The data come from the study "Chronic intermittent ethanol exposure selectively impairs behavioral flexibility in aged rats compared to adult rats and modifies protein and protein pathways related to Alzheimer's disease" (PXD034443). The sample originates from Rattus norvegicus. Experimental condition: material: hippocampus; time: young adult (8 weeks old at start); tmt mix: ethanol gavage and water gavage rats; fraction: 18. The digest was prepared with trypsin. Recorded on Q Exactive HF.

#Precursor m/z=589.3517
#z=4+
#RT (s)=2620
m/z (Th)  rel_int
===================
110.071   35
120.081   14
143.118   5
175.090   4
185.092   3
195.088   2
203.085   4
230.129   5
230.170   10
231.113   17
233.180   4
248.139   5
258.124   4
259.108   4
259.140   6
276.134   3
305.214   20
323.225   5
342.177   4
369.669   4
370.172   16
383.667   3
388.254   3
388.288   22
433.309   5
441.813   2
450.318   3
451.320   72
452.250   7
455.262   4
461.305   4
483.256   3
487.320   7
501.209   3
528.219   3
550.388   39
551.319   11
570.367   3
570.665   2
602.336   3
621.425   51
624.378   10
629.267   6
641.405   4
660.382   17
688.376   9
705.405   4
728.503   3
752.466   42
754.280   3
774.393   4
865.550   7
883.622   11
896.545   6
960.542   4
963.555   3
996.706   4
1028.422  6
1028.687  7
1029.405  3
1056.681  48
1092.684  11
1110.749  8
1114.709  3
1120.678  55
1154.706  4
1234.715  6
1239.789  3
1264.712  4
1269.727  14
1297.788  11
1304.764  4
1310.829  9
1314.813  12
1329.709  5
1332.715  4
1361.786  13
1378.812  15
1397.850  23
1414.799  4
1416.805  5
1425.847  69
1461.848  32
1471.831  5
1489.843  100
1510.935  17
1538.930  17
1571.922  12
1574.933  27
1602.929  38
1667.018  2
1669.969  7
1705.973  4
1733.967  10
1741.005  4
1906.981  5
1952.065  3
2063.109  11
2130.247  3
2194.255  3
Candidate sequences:
1. [+304.2071]-M[+15.9949]VHK[+304.2071]PSGQIMAVK[+304.2071], very high, 99%
Calculated monoisotopic mass: 2353.3796 Da
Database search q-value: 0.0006
Fragment ions: 451.32 y1, 550.39 y2, 621.43 y3, 752.47 y4, 865.55 y5, 1234.72 y9, 1667.02 y10, 452.25 b1, 551.32 b2, 688.38 b3, 1120.68 b4, 1304.76 b6, 1361.79 b7, 1489.84 b8, 1602.93 b9, 1733.97 b10, 602.34 b11³⁺, 433.31 y1-H2O, 487.32 b2-CH4SO, 624.38 b3-CH4SO, 1056.68 b4-CH4SO, 1297.79 b7-CH4SO, 1425.85 b8-CH4SO, 1471.83 b8-H2O, 1538.93 b9-CH4SO, 1669.97 b10-CH4SO, 1741.01 b11-CH4SO, 660.38 a3, 1092.68 a4, 1461.85 a8, 1574.93 a9, 1705.97 a10, 175.09 int(MA-CO), 185.09 int(PS), 203.09 int(MA), 370.17 int(PSGQ), 483.26 int(PSGQI), 570.37 int(HK[+304.2071]), 110.07 H immonium, 305.21 intact tag